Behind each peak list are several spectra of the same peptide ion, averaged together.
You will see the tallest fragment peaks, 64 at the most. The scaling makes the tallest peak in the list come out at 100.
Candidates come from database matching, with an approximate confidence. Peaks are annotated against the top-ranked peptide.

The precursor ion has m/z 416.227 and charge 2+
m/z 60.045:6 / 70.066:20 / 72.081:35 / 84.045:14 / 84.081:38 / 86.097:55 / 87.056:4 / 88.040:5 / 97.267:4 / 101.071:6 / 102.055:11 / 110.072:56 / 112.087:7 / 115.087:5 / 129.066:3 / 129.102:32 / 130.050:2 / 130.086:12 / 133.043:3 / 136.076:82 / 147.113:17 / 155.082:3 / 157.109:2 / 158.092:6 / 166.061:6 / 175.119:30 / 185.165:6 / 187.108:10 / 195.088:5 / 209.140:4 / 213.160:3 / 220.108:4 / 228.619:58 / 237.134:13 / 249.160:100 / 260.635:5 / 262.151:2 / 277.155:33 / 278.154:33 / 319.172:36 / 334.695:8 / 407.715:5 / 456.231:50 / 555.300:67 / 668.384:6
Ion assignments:
175.119 → y1
262.151 → y2
319.172 → y3
456.231 → y4
228.619 → y4++
555.300 → y5
278.154 → y5++
668.384 → y6
334.695 → y6++
277.155 → b2
157.109 → y1-H2O
158.092 → y1-NH3
220.108 → y4-NH3++
249.160 → a2
407.715 → precursor-NH3++
185.165 → internal IV-CO
195.088 → internal HG
209.140 → internal VH-CO
213.160 → internal IV
237.134 → internal VH
60.045 → imm S
72.081 → imm V
86.097 → imm L/I
110.072 → imm H
112.087 → imm R-NH3
136.076 → imm Y
Peptide call: YIVHGSR
Probability correct: 99%
Next best: none found
Modifications: none
Chemical formula: C37H58N12O10
Monoisotopic mass: 830.4399 Da
Share of listed intensity explained: 78%
Bond coverage: 6 of 6
Taxon: Escherichia coli
Residues whose order the peaks leave open: none

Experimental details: The analysed material came from Escherichia coli. Spectra were acquired by HCD fragmentation.